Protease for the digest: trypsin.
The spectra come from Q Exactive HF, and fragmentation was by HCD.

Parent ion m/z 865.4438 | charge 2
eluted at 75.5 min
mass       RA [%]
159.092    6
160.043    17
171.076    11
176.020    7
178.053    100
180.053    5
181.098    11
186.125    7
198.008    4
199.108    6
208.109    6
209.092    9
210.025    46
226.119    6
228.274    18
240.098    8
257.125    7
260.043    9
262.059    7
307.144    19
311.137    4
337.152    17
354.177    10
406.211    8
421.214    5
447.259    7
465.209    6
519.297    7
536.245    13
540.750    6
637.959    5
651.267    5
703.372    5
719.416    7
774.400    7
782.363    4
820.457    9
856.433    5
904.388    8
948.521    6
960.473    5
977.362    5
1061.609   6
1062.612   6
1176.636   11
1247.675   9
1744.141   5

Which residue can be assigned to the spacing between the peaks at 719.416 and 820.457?
gap=101.041; residue=threonine (T); residue mass=101.048

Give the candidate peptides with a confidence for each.
1. EPQQADLQTSLLVC(cam)K (prob. 0.99)

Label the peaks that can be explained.
307.14 y2, 406.21 y3, 519.30 y4, 719.42 y6, 820.46 y7, 948.52 y8, 1061.61 y9, 1176.64 y10, 1247.68 y11, 782.36 b7, 209.09 b2-H2O, 337.15 b3-H2O, 465.21 b4-H2O, 536.25 b5-H2O, 651.27 b6-H2O, 199.11 a2, 856.43 precursor-H2O++, 354.18 int. PQQ, 1062.61 y9 iso1